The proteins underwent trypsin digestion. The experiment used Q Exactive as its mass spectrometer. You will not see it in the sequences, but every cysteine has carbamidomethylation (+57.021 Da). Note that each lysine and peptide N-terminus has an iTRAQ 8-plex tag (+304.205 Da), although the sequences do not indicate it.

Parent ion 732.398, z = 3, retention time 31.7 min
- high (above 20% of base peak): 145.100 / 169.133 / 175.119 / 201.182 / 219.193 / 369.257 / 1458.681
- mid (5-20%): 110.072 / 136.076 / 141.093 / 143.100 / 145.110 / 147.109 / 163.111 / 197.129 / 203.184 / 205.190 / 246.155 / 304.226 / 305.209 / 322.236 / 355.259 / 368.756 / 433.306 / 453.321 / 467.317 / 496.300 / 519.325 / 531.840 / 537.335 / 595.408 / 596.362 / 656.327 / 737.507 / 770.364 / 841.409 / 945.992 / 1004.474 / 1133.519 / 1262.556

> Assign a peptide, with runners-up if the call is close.
KPVEEYANCHLAR (0.99)

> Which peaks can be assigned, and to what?
imm(H) = 110.07; imm(Y) = 136.08; int. PV-CO = 169.13; y1 = 175.12; int. PV = 197.13; y2 = 246.16; b1++ = 369.26; b3++ = 467.32; y4 = 496.30; b4++ = 531.84; b5++ = 596.36; y5 = 656.33; b1 = 737.51; y6 = 770.36; y7 = 841.41; y8 = 1004.47; y9 = 1133.52; y10 = 1262.56; y12 = 1458.68